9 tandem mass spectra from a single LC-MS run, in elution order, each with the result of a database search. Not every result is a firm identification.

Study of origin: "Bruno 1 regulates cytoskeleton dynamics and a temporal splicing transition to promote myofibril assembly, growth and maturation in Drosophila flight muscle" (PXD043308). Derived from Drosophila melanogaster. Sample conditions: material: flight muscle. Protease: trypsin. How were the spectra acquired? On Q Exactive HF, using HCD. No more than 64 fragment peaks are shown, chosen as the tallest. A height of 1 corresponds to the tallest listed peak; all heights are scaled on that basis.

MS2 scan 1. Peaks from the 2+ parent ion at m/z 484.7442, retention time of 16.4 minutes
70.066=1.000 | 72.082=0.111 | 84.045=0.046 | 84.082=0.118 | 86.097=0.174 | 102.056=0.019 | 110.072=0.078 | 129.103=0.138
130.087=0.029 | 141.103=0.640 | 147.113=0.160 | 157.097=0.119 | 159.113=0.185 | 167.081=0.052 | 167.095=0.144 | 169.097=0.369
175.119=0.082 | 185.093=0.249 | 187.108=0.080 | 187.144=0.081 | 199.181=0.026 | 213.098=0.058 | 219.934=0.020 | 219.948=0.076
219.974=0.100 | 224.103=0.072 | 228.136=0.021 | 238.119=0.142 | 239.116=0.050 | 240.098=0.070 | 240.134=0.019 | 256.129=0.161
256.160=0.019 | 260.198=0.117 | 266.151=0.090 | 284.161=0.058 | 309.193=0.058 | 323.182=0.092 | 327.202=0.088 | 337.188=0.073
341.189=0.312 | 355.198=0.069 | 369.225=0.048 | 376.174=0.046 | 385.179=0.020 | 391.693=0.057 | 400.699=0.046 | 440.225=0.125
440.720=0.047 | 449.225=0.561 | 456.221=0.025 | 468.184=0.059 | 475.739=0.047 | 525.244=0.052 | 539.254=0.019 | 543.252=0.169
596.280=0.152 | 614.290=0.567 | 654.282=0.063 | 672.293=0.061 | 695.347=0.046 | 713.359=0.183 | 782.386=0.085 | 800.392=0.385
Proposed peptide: APSVASDH[Carbamidomethyl]K, 0.75
Precursor neutral mass: 967.474 Da
Assignments: 70.066 (P immonium), 72.082 (V immonium), 84.082 (K-NH3 immonium), 110.072 (H immonium), 129.103 (y1-H2O), 130.087 (y1-NH3), 141.103 (a2), 147.113 (y1), 157.097 (PS-CO internal), 159.113 (SV-CO internal), 167.081 (PS-H2O internal), 169.097 (b2), 185.093 (PS internal), 187.108 (SV internal), 228.136 (a3), 238.119 (b3-H2O), 256.129 (b3), 266.151 (PSV-H2O internal), 284.161 (PSV internal), 323.182 (y2-H2O), 327.202 (a4), 337.188 (b4-H2O), 355.198 (b4), 391.693 (y7-H2O(2+)), 400.699 (y7(2+)), 449.225 (y8(2+)), 456.221 (y3), 468.184 (ASDH[Carbamidomethyl] internal), 475.739 (prec-H2O(2+)), 525.244 (y4-H2O), 543.252 (y4), 596.280 (y5-H2O), 614.290 (y5), 695.347 (y6-H2O), 713.359 (y6), 782.386 (y7-H2O), 800.392 (y7)

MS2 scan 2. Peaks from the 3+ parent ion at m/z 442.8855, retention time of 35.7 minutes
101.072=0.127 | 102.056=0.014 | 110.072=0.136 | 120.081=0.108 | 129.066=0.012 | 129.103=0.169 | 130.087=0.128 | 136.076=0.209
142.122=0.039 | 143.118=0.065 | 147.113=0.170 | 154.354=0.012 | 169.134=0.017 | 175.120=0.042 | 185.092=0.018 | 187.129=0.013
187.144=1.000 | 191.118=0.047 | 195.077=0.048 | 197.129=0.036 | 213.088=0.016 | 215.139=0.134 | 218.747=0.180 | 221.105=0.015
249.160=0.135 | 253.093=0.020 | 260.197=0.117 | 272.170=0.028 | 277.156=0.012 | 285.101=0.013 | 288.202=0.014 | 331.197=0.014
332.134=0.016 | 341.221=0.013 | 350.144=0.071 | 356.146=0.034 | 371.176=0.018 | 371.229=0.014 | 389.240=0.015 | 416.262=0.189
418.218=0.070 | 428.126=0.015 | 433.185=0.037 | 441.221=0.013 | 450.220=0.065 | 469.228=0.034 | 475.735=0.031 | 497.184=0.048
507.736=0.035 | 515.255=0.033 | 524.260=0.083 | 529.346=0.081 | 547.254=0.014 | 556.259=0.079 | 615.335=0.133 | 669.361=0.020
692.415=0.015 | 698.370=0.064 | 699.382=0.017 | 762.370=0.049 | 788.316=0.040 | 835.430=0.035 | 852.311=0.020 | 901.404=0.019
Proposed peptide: TLPDHM[Oxidation]PEELK with an M+1 precursor, 0.99
Elemental formula: C57H92N14O20S
Explained intensity: 63%
Cleavages seen: 8 of 10
Precursor neutral mass: 1325.635 Da (M+1 peak)
Residues the ladder does not order: T1-L2, P7-E8
Assignments: 102.056 (E immonium), 110.072 (H immonium), 129.103 (y1-H2O), 130.087 (y1-NH3), 147.113 (y1), 185.092 (PD-CO internal), 187.144 (a2), 197.129 (b2-H2O), 213.088 (PD internal), 215.139 (b2), 253.093 (DH internal), 260.197 (y2), 285.101 (HM[Oxidation] internal), 350.144 (PDH internal), 356.146 (PEE internal), 371.176 (y9(3+)), 371.229 (y3-H2O), 389.240 (y3), 418.218 (y7-CH4SO(2+)), 450.220 (y7(2+)), 469.228 (PEEL internal), 475.735 (y8-CH4SO(2+)), 497.184 (PDHM[Oxidation] internal), 507.736 (y8(2+)), 524.260 (y9-CH4SO(2+)), 547.254 (y9-H2O(2+)), 556.259 (y9(2+)), 615.335 (y5), 698.370 (y6-CH4SO), 762.370 (y6), 835.430 (y7-CH4SO)

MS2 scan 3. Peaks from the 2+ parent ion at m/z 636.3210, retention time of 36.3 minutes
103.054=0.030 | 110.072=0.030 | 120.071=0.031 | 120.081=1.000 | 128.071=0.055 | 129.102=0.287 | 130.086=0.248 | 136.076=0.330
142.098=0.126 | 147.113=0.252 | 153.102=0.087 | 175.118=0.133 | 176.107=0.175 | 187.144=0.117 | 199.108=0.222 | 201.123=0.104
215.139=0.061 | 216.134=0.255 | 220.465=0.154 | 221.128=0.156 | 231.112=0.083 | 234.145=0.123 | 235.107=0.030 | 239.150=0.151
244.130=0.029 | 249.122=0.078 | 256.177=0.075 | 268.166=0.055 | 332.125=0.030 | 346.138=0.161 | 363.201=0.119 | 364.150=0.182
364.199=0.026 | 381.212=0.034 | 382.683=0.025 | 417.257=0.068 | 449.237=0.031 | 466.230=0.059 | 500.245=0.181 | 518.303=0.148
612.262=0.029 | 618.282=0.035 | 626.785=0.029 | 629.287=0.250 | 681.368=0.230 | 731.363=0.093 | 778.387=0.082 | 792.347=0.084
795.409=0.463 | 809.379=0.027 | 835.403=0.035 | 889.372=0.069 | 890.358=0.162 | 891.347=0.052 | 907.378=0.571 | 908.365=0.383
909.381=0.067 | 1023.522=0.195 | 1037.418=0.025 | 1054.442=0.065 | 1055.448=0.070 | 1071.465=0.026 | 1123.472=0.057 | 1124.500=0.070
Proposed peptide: FTDINYTGK[Carbamidomethyl]R, 0.75
Precursor neutral mass: 1270.627 Da
Assignments: 120.081 (F immonium), 136.076 (Y immonium), 175.118 (y1), 221.128 (a2), 231.112 (b2-H2O), 249.122 (b2), 346.138 (b3-H2O), 364.150 (b3), 417.257 (y3), 518.303 (y4), 681.368 (y5), 778.387 (y6-NH3), 795.409 (y6), 1023.522 (y8)

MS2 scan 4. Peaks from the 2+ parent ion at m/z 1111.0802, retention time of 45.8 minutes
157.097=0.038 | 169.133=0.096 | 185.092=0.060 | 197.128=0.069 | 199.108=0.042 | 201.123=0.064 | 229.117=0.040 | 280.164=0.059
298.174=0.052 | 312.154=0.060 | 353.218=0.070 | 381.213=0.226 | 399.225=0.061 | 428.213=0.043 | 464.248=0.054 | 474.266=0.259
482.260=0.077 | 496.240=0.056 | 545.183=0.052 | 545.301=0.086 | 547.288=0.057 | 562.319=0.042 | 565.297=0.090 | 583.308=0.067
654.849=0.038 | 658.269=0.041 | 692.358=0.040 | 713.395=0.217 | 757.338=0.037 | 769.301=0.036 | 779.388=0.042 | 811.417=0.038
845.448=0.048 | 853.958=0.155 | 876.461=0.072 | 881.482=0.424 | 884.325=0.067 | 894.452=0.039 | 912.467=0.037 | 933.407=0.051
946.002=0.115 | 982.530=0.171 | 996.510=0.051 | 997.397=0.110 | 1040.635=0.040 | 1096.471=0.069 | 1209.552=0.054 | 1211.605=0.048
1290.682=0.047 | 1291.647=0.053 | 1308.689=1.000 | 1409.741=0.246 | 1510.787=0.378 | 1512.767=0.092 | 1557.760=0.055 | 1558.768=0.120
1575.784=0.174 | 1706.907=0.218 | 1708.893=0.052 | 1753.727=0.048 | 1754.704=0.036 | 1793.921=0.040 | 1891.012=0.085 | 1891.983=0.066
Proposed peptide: EVTPSPVTTPTQTPAPAAPTTR with an M+1 precursor, 0.99
Elemental formula: C96H158N26O34
Explained intensity: 75%
Cleavages seen: 12 of 21
Precursor neutral mass: 2220.146 Da (M+1 peak)
Residues the ladder does not order: E1-V2, P6-V7, P10-Q12, P14-A15, P16-A17, P19-R22
Assignments: 157.097 (PS-CO internal), 169.133 (PV-CO internal), 185.092 (PS internal), 197.128 (PV internal), 199.108 (TP internal), 201.123 (a2), 229.117 (b2), 280.164 (VTP-H2O internal), 298.174 (VTP internal), 312.154 (b3-H2O), 381.213 (PSPV internal), 399.225 (PVTT internal), 428.213 (TPTQ internal), 474.266 (y4), 482.260 (PSPVT internal), 496.240 (b5-H2O), 545.301 (y5), 547.288 (y11-NH3(2+)), 583.308 (PSPVTT internal), 654.849 (y13(2+)), 692.358 (b7-H2O), 713.395 (y7), 811.417 (b8), 845.448 (y17-NH3(2+)), 853.958 (y17(2+)), 881.482 (y9), 894.452 (b9-H2O), 912.467 (b9), 946.002 (y19(2+)), 982.530 (y10), 996.510 (y20(2+)), 1290.682 (y13-H2O), 1291.647 (y13-NH3), 1308.689 (y13), 1409.741 (y14), 1510.787 (y15), 1706.907 (y17), 1793.921 (y18), 1891.012 (y19)

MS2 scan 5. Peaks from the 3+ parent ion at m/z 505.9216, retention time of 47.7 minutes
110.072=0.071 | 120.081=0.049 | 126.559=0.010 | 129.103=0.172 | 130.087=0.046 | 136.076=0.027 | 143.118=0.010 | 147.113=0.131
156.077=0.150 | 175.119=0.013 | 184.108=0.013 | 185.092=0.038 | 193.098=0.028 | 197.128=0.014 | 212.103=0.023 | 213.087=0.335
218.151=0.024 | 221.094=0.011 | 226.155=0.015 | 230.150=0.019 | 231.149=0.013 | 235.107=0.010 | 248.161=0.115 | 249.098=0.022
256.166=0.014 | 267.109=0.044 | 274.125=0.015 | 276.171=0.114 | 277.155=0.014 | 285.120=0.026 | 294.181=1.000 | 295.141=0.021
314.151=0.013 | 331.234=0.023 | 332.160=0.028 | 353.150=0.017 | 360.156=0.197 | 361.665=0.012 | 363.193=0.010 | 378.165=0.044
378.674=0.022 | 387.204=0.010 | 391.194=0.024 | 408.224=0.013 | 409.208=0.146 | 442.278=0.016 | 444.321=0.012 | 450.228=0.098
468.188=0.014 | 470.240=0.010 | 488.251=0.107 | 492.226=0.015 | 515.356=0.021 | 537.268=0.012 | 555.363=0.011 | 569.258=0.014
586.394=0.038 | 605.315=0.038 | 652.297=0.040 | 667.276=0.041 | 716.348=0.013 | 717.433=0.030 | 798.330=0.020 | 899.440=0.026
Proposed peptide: AQHSNEMMAAILAK with an M+1 precursor, 0.90
Elemental formula: C63H107N19O20S2
Explained intensity: 17%
Cleavages seen: 8 of 13
Precursor neutral mass: 1514.743 Da (M+1 peak)
Residues the ladder does not order: A1-E6
Assignments: 110.072 (H immonium), 129.103 (y1-H2O), 130.087 (y1-NH3), 147.113 (y1), 218.151 (y2), 331.234 (y3), 444.321 (y4), 515.356 (y5), 537.268 (y10-H2O(2+)), 586.394 (y6), 667.276 (b6), 717.433 (y7), 798.330 (b7)

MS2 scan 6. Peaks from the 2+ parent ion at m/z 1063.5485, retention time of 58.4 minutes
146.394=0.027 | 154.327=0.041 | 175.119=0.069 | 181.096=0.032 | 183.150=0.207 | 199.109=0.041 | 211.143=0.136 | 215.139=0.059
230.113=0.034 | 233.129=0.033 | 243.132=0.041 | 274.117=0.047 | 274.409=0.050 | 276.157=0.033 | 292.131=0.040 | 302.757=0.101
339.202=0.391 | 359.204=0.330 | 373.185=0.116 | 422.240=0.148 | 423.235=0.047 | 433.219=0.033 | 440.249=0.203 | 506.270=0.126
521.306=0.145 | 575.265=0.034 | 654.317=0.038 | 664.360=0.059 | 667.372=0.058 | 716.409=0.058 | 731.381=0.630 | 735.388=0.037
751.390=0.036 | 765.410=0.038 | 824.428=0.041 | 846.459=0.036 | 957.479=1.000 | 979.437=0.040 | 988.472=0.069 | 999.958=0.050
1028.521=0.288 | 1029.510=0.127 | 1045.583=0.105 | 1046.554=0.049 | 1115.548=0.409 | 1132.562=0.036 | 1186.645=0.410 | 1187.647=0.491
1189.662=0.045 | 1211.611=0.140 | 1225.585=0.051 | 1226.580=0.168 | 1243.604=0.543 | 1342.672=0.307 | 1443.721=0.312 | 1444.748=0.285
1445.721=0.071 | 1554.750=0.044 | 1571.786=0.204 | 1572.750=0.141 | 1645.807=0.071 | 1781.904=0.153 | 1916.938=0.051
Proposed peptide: ELTPIQTVQSAPEPQFPSR with an M+1 precursor, 0.99
Elemental formula: C94H149N25O31
Explained intensity: 65%
Cleavages seen: 13 of 18
Precursor neutral mass: 2125.082 Da (M+1 peak)
Residues the ladder does not order: E1-L2, P4-I5, P12-E13, P14-Q15, P17-S18
Assignments: 175.119 (y1), 181.096 (TP-H2O internal), 183.150 (PI-CO internal), 199.109 (TP internal), 211.143 (PI internal), 215.139 (a2), 230.113 (QT internal), 243.132 (b2), 339.202 (PIQ internal), 359.204 (y3), 373.185 (PQF internal), 440.249 (TPIQ internal), 506.270 (y4), 664.360 (b6-H2O), 667.372 (PIQTVQ internal), 731.381 (y6), 765.410 (b7-H2O), 957.479 (y8), 1028.521 (y9), 1115.548 (y10), 1225.585 (y11-H2O), 1226.580 (y11-NH3), 1243.604 (y11), 1342.672 (y12), 1443.721 (y13), 1554.750 (y14-NH3), 1571.786 (y14), 1781.904 (y16)

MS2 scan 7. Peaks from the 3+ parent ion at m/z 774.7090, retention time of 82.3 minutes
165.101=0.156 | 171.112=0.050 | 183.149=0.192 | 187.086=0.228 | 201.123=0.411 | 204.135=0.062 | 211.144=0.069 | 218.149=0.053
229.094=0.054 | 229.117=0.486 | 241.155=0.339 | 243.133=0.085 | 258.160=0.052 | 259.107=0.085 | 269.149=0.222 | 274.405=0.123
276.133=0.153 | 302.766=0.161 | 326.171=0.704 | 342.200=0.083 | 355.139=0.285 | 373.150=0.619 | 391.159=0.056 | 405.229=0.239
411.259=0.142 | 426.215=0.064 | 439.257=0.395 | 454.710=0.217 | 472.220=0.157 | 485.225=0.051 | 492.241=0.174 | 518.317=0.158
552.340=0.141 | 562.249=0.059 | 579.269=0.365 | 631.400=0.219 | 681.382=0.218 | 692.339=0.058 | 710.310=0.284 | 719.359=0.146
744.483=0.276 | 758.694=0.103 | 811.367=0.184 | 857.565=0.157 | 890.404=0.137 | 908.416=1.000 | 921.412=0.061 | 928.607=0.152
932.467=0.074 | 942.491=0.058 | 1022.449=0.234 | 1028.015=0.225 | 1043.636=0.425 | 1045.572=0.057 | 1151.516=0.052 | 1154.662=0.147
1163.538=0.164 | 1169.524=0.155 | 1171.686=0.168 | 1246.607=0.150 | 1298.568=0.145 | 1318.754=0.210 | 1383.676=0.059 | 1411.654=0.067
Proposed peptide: EGWVPIDILEFNPTMSSSNGK with an M+1 precursor, 0.99
Elemental formula: C103H157N25O34S
Explained intensity: 47%
Cleavages seen: 12 of 20
Precursor neutral mass: 2321.105 Da (M+1 peak)
Residues the ladder does not order: E1-W3, P5-I8, S17-N19, G20-K21
Assignments: 204.135 (y2), 326.171 (PID internal), 342.200 (IDI internal), 355.139 (b3-H2O), 373.150 (b3), 391.159 (EFN internal), 439.257 (PIDI internal), 454.710 (y9(2+)), 472.220 (b4), 492.241 (y5), 552.340 (PIDIL internal), 562.249 (y6-NH3), 579.269 (y6), 681.382 (PIDILE internal), 710.310 (y7), 811.367 (y8), 890.404 (y9-H2O), 908.416 (y9), 1022.449 (y10), 1151.516 (y11-H2O), 1169.524 (y11), 1298.568 (y12), 1411.654 (y13)

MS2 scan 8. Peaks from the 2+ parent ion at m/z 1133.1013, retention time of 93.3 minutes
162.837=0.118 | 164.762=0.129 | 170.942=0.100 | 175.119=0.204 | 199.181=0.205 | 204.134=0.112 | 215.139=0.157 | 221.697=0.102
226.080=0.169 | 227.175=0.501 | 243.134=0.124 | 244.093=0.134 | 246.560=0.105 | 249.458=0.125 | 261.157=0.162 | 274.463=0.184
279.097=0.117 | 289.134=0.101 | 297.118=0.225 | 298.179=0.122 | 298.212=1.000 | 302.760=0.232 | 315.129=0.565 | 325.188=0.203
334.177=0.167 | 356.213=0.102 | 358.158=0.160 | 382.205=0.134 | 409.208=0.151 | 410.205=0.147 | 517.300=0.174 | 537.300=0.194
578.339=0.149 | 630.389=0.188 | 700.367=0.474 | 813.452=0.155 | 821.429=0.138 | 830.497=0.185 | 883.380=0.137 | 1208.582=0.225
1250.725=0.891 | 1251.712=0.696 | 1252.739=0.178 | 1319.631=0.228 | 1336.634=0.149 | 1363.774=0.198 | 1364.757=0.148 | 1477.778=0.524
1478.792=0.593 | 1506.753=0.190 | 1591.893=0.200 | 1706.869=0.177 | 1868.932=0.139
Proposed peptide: ENALDELDLPVQLIYGYLGK with an M+2 precursor, 0.90
Elemental formula: C104H163N23O33
Explained intensity: 35%
Cleavages seen: 9 of 19
Precursor neutral mass: 2264.188 Da (M+2 peak)
Residues the ladder does not order: E1-N2, L4-E6, L7-D8, P10-L13, G16-L18, G19-K20
Assignments: 204.134 (y2), 226.080 (b2-H2O), 244.093 (b2), 297.118 (b3-H2O), 315.129 (b3), 325.188 (PVQ internal), 334.177 (IYG internal), 358.158 (LDE internal), 410.205 (b4-H2O), 537.300 (y5), 700.367 (y6), 813.452 (y7), 883.380 (b8-NH3), 1250.725 (y11), 1319.631 (b12-H2O), 1363.774 (y12), 1591.893 (y14)

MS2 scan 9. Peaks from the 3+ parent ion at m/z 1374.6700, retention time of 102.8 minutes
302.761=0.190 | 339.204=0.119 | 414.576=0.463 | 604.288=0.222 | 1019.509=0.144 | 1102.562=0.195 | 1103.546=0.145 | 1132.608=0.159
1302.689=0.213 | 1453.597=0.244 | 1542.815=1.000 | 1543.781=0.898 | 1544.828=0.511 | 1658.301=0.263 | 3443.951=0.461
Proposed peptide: DDSLPLAHVAIAVEGC[Carbamidomethyl]GWTDQDNIPLMVANTLVGAWDR with an M+2 precursor, 0.45; alternatively DDSLPLAHVAIAVEGC[Carbamidomethyl]GWTDQDN[Deamidated]IPLMVANTLVGAWDR with an M+1 precursor, 0.05
Deamidation and a 13C precursor both add about 1 Da.
Precursor neutral mass: 4120.988 Da (M+2 peak)
Assignments (first sequence): 604.288 (y5), 1019.509 (b10), 1102.562 (y10), 1132.608 (b11), 1302.689 (b13), 1542.815 (y14)